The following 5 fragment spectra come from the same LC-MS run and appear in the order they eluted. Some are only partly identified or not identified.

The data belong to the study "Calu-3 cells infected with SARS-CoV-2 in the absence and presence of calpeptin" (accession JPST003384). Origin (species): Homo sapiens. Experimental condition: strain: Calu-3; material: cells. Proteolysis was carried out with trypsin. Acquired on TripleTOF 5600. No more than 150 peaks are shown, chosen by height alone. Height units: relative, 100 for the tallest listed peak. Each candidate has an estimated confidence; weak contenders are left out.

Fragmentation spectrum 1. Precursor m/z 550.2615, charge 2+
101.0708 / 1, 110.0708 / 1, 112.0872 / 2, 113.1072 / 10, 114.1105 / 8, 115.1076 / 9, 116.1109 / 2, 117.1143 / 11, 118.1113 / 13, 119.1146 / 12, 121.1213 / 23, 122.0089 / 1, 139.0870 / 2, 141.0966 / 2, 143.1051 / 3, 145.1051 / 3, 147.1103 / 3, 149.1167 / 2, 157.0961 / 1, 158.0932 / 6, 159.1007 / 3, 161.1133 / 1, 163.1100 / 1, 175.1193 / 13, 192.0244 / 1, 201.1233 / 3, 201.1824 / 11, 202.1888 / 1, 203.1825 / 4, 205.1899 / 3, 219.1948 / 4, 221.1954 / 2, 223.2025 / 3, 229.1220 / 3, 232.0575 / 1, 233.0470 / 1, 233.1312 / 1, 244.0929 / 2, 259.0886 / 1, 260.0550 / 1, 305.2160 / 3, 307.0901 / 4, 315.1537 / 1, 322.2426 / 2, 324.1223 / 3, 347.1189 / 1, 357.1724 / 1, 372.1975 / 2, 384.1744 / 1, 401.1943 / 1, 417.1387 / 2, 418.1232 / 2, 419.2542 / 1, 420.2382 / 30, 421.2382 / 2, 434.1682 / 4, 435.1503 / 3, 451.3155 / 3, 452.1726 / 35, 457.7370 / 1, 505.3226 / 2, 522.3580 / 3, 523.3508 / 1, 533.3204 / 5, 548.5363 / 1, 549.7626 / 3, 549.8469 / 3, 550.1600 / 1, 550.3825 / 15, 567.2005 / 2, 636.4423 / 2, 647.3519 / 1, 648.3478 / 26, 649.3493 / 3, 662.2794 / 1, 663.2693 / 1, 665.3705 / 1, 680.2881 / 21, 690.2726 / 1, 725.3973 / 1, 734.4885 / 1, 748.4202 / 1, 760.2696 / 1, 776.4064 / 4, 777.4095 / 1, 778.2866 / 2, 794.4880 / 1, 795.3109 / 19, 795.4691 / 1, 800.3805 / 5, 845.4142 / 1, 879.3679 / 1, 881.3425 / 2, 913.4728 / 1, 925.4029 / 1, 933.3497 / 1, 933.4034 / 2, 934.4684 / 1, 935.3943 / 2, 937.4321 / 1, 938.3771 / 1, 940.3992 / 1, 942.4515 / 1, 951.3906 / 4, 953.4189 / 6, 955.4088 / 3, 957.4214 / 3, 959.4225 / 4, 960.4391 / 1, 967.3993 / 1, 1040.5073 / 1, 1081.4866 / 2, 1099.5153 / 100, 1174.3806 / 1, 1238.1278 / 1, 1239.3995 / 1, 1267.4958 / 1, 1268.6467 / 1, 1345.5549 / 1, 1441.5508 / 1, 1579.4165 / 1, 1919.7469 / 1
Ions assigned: -
Interpretation: unknown

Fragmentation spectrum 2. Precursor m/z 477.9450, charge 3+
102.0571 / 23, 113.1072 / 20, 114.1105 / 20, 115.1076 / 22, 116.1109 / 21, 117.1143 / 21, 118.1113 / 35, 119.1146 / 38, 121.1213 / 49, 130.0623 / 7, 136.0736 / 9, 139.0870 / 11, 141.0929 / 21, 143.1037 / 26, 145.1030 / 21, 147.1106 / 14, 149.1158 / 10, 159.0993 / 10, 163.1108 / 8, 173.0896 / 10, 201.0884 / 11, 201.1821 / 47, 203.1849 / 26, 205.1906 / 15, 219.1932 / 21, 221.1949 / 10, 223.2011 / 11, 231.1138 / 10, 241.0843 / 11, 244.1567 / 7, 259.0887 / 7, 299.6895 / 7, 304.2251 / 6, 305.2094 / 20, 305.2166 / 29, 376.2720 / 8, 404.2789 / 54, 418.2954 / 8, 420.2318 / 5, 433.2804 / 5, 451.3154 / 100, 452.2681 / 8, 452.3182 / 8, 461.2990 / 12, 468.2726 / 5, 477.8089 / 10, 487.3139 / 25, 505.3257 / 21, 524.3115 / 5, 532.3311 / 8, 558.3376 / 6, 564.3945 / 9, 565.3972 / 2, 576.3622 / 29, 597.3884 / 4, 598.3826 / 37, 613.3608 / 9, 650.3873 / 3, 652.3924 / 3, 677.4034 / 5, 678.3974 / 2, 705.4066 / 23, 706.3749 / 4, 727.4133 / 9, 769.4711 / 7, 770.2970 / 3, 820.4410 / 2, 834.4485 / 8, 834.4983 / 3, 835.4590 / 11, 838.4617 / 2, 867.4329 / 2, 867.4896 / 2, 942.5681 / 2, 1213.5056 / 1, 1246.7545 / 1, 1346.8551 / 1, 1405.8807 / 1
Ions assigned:
113.1072: reporter
114.1105: reporter
115.1076: reporter
116.1109: reporter
117.1143: reporter
118.1113: reporter
119.1146: reporter
121.1213: reporter
305.2094: intact tag
404.2789: b1
451.3154: y1
452.3182: y1 isotope
487.3139: b2-H2O
505.3257: b2
576.3622: b3
598.3826: y2
705.4066: b4
834.4485: b5
838.4617: y4-H2O
Interpretation: [+304.2054]-VTAEEFK[+304.2054]
How sure: 95%
Modified residues: an iTRAQ 8-plex tag on the N-terminus and an iTRAQ 8-plex tag on K7
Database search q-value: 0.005

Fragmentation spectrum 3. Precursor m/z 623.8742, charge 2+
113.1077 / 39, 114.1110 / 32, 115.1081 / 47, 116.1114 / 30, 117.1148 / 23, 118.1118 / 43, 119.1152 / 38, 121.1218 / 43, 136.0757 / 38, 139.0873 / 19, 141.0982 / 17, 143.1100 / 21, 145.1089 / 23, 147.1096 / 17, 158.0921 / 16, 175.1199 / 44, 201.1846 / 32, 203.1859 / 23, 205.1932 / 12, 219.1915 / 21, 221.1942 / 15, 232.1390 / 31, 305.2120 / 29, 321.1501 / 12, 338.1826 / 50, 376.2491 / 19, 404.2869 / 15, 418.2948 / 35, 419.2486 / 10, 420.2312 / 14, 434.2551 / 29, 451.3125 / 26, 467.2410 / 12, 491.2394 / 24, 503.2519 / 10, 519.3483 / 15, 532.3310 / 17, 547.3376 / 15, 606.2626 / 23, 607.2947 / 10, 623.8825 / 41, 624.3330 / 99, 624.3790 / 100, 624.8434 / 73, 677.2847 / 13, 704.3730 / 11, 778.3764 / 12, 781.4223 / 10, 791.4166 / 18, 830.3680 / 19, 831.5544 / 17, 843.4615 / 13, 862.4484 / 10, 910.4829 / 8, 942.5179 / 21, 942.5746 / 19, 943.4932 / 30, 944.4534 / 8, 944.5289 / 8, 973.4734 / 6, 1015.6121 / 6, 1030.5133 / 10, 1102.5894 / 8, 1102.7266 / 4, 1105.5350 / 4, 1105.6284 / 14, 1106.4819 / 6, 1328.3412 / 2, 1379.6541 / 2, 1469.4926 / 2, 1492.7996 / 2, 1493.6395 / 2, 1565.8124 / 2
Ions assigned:
113.1077: reporter
114.1110: reporter
115.1081: reporter
116.1114: reporter
117.1148: reporter
118.1118: reporter
119.1152: reporter
121.1218: reporter
158.0921: y1-NH3
175.1199: y1
232.1390: y2
305.2120: intact tag
404.2869: b1
503.2519: y5
532.3310: b2
843.4615: y8
1015.6121: b7
Interpretation: [+304.2054]-VQLVVGDGR
How sure: 55%

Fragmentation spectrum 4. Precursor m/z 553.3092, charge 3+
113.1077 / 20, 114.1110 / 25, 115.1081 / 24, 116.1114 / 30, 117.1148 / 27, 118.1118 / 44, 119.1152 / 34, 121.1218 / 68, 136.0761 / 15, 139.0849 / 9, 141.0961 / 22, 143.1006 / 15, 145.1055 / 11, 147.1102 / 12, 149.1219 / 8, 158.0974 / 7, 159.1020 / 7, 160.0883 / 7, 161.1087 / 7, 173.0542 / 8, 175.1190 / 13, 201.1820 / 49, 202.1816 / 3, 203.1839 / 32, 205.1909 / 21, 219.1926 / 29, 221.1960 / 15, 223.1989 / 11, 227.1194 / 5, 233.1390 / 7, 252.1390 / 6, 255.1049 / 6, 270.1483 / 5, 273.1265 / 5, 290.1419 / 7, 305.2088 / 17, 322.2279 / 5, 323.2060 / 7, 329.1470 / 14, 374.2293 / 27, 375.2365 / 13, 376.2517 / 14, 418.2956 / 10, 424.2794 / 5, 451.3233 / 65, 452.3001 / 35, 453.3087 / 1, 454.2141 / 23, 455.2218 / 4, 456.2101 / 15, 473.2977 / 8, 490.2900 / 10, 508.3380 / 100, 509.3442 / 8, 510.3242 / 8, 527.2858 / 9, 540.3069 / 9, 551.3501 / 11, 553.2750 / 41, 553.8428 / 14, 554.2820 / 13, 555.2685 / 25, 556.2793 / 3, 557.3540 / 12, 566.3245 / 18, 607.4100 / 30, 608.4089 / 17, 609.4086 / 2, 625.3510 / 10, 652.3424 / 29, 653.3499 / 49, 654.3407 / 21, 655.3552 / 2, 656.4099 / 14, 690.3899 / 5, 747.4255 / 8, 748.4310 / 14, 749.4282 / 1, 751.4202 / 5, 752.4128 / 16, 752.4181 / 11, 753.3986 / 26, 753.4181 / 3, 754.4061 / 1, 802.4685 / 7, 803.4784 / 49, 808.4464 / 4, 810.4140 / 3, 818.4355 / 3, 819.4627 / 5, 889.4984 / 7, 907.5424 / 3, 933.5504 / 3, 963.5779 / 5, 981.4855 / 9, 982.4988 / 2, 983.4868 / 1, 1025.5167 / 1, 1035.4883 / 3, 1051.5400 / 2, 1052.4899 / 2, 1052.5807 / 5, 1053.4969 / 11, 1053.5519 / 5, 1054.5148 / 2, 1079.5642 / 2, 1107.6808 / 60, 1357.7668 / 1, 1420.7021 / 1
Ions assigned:
113.1077: reporter
114.1110: reporter
115.1081: reporter
116.1114: reporter
117.1148: reporter
118.1118: reporter
119.1152: reporter
121.1218: reporter
329.1470: int(VGDG)
451.3233: y1
454.2141: b1
455.2218: b1 isotope
508.3380: y2
509.3442: y2 isotope
607.4100: y3
608.4089: y3 isotope
609.4086: y3 2nd isotope
652.3424: b3
751.4202: b4
808.4464: b5
889.4984: y7-H2O
1051.5400: b8
Interpretation: [+304.2054]-C[+45.9877]VVVGDGAVGK[+304.2054]
How sure: 75%

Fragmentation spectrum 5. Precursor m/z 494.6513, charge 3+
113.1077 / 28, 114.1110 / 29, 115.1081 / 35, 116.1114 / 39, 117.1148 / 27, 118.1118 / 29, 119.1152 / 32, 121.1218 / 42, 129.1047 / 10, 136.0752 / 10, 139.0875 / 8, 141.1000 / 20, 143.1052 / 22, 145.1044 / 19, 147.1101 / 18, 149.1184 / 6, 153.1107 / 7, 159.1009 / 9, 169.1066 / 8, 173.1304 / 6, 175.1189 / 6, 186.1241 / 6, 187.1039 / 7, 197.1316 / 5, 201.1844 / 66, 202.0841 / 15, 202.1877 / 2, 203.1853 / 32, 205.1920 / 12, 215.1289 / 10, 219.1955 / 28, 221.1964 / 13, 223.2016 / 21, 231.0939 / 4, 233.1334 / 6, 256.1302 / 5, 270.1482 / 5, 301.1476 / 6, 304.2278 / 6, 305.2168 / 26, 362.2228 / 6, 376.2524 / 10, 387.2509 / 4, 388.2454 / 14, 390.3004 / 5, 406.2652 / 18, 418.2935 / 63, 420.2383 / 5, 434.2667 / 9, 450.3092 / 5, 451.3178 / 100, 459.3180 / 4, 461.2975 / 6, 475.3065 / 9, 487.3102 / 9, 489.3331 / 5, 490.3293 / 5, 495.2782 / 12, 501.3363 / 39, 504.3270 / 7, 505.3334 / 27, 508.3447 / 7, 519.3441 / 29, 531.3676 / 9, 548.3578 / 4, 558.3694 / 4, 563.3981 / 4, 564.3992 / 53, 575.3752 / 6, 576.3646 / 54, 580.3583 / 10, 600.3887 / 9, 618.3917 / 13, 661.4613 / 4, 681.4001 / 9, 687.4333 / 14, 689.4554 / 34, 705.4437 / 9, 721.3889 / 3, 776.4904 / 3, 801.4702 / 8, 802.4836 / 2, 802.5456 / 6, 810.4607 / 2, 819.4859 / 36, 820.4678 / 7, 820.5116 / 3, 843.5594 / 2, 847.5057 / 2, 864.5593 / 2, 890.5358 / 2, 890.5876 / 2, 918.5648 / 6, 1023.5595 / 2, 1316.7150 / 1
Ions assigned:
113.1077: reporter
114.1110: reporter
115.1081: reporter
116.1114: reporter
117.1148: reporter
118.1118: reporter
119.1152: reporter
121.1218: reporter
301.1476: int(VSN)
390.3004: a1
418.2935: b1
451.3178: y1
501.3363: b2-H2O
519.3441: b2
564.3992: y2
687.4333: b4-H2O
705.4437: b4
801.4702: b5-H2O
819.4859: b5
847.5057: y5-NH3
864.5593: y5
918.5648: b6
Interpretation: [+304.2054]-LTVSNVLK[+304.2054]
How sure: 95%
Modified residues: an iTRAQ 8-plex tag on the N-terminus and an iTRAQ 8-plex tag on K8
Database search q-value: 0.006